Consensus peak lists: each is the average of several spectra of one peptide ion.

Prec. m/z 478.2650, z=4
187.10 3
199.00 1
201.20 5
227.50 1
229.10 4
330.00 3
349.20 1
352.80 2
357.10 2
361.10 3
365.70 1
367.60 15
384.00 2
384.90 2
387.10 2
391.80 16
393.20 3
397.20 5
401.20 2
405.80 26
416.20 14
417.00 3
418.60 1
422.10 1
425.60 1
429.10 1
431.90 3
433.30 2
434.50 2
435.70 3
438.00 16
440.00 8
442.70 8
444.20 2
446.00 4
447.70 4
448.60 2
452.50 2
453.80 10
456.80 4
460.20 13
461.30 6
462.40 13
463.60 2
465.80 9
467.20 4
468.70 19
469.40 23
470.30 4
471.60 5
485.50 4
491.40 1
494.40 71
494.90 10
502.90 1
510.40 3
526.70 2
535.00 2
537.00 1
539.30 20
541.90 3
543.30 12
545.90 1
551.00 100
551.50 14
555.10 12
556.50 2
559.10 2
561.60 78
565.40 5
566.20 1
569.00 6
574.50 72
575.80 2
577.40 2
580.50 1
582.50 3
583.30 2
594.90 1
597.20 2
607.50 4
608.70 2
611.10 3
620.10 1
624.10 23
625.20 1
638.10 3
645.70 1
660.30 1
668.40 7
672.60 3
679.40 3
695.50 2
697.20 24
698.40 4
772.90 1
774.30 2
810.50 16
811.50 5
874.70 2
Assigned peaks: 229.10 is b2; 367.60 is y9^3; 397.20 is y3; 405.80 is b7^2; 462.40 is b8^2; 494.40 is y8^2; 551.00 is y9^2 or b14^3; 561.60 is y14^3; 697.20 is b6; 810.50 is b7; 811.50 is b7 isotope
Sequences that fit:
- DIKPENILITNDFHLK (confidence 0.99)
Chemical formula: C87H140N22O26
Monoisotopic mass: 1909.0309 Da
Explained intensity: 43%
Taxon: Schizosaccharomyces pombe

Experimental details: Biological source: Schizosaccharomyces pombe. Peptides were fragmented with CID. Low-resolution MS/MS; allow 0.5 m/z on fragment masses.